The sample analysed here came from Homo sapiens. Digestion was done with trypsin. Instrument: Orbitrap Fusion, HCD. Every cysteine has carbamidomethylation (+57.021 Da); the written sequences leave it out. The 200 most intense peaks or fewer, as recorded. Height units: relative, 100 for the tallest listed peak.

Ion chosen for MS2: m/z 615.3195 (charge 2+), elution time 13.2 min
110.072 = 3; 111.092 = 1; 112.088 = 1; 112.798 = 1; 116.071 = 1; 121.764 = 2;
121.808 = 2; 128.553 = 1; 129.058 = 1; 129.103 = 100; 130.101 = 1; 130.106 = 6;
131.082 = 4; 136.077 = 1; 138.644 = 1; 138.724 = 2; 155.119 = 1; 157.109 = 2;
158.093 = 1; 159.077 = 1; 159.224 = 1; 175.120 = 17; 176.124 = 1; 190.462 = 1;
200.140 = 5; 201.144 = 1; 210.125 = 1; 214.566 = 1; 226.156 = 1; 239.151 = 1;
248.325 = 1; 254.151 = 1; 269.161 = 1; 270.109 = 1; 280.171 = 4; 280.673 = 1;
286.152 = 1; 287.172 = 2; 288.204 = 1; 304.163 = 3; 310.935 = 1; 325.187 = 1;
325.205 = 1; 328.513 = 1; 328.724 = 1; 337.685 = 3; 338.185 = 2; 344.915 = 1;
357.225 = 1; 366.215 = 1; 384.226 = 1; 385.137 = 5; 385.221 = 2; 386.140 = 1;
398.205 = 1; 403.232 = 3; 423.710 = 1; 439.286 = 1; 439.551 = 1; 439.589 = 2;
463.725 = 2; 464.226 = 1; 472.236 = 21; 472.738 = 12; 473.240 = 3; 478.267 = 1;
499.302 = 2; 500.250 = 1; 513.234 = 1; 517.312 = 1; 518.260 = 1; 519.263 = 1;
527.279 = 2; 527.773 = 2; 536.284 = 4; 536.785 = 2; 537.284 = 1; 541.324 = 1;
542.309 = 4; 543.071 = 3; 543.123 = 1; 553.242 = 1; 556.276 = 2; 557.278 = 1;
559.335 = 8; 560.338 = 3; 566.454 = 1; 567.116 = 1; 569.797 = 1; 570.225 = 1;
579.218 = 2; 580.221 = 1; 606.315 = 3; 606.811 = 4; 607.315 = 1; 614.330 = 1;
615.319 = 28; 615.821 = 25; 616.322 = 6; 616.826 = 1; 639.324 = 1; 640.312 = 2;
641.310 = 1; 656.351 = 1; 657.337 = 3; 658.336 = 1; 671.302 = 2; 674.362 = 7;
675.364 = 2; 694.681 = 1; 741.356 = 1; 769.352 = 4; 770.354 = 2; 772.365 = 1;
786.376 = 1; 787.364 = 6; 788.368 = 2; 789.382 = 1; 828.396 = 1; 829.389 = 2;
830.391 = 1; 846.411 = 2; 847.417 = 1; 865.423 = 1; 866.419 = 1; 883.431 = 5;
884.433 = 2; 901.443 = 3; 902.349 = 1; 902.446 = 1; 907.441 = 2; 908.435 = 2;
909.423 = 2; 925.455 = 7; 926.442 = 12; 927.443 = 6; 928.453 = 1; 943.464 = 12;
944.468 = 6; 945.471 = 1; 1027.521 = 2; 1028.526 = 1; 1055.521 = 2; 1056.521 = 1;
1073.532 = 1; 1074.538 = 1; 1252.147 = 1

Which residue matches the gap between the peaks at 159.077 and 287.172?
Taking the difference yields 128.095, in agreement with lysine (K), residue mass 128.095.

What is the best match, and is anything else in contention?
#1 SAKPGDDVRER, probability 98%

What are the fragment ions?
112.09 imm R-NH3, 131.08 a2, 157.11 y1-H2O, 158.09 y1-NH3, 159.08 b2, 175.12 y1, 176.12 y1 13C, 200.14 int AK, 201.14 int AK 13C, 226.16 int KP, 269.16 b3-H2O, 270.11 int PGD, 286.15 y2-H2O, 287.17 b3, 304.16 y2, 337.69 y5^2, 338.19 y5^2 13C, 366.22 b4-H2O, 384.23 b4, 385.14 int PGDD, 385.22 int VRE, 386.14 int PGDD 13C, 398.21 int KPGD, 423.71 y7^2, 463.73 y8-NH3^2, 464.23 y8-NH3^2 13C, 472.24 y8^2, 472.74 y8^2 13C, 473.24 y8^2 13C2, 500.25 int DVRE, 527.28 y9-H2O^2, 527.77 y9-NH3^2, 536.28 y9^2, 536.79 y9^2 13C, 537.28 y9^2 13C2, 541.32 y4-H2O, 542.31 y4-NH3, 556.28 b6, 557.28 b6 13C, 559.34 y4, 560.34 y4 13C, 606.32 parent-H2O^2, 606.81 parent-NH3^2, 607.32 parent-NH3^2 13C, 615.32 parent^2, 615.82 parent^2 13C, 616.32 parent^2 13C2, 616.83 parent^2 13C3, 640.31 int PGDDVR, 641.31 int PGDDVR 13C, 656.35 y5-H2O, 657.34 y5-NH3, 658.34 y5-NH3 13C, 671.30 b7, 674.36 y5, 675.36 y5 13C, 772.37 y6-NH3, 789.38 y6, 828.40 y7-H2O, 829.39 y7-NH3, 830.39 y7-NH3 13C, 846.41 y7, 847.42 y7 13C, 925.46 y8-H2O, 926.44 y8-NH3, 927.44 y8-NH3 13C, 928.45 y8-NH3 13C2, 943.46 y8, 944.47 y8 13C, 945.47 y8 13C2, 1027.52 a10, 1028.53 a10 13C, 1055.52 b10, 1056.52 b10 13C

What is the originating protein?
Succinyl-CoA:3-ketoacid coenzyme A transferase 1, mitochondrial (OXCT1, P55809), residues 294 to 304.

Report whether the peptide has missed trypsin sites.
The count is 1, after R9.

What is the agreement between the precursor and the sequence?
Calculated m/z 615.3153 implies an error of +6.9 ppm.

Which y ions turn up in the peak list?
y1, y2, y4, y5, y6, y7, y8 and y9.